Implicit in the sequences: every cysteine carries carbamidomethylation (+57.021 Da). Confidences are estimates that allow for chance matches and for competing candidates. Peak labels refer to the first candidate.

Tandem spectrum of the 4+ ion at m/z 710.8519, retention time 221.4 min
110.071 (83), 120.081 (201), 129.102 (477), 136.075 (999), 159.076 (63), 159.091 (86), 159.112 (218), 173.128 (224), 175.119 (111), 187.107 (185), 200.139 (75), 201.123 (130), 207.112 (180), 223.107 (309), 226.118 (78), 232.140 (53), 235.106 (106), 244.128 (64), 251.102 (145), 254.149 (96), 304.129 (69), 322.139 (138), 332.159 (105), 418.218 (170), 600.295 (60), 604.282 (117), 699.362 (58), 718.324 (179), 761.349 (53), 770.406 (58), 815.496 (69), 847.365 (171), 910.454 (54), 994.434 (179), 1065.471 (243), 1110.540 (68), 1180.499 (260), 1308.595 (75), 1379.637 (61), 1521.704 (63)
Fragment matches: [(175.12, "y1 +R"), (232.14, "y2 +G"), (418.22, "y3 +W"), (604.28, "y5 +GE"), (718.32, "y6 +N"), (847.37, "y7 +E"), (994.43, "y8 +F"), (1065.47, "y9 +A"), (1180.50, "y10 +D"), (1308.60, "y11 +K"), (1379.64, "y12 +A"), (1521.70, "y14 +AA"), (761.35, "y14^2+"), (910.45, "y17^2+ +KAV"), (1110.54, "y21^2+"), (187.11, "b2 +VS"), (332.16, "b3-H2O"), (159.11, "a2"), (159.08, "int. AS"), (173.13, "int. SL-CO"), (200.14, "int. KA"), (201.12, "int. SL"), (207.11, "int. YA-CO"), (223.11, "int. SY-CO"), (235.11, "int. YA"), (244.13, "int. DK"), (251.10, "int. SY"), (304.13, "int. SYA-H2O"), (322.14, "int. SYA"), (120.08, "F immonium"), (136.08, "Y immonium"), (159.09, "W immonium")]
Putative peptide: VSYASLADVDKAVAAAKDAFENGEWGR
Probability: 0.99
Chemical formula: C125H190N34O42
Calculated mass: 2839.3777 Da
Mass error: +0.3 ppm
Intensity explained: 84%
Bond coverage: 15 of 26
Protein's organism: Homo sapiens
Precursor neutral mass: 2839.378 Da

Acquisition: Source species: Homo sapiens. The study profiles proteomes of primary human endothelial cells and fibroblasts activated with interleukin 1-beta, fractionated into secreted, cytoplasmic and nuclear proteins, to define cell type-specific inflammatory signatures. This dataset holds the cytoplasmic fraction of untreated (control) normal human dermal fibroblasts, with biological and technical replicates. Sample conditions: material: primary fibroblasts; treatment: untreated control; extract: cytoplasmic fraction; method: LC-MS/MS data-dependent, Q Exactive, label-free. The peptides result from digestion with trypsin. Fragmented by HCD.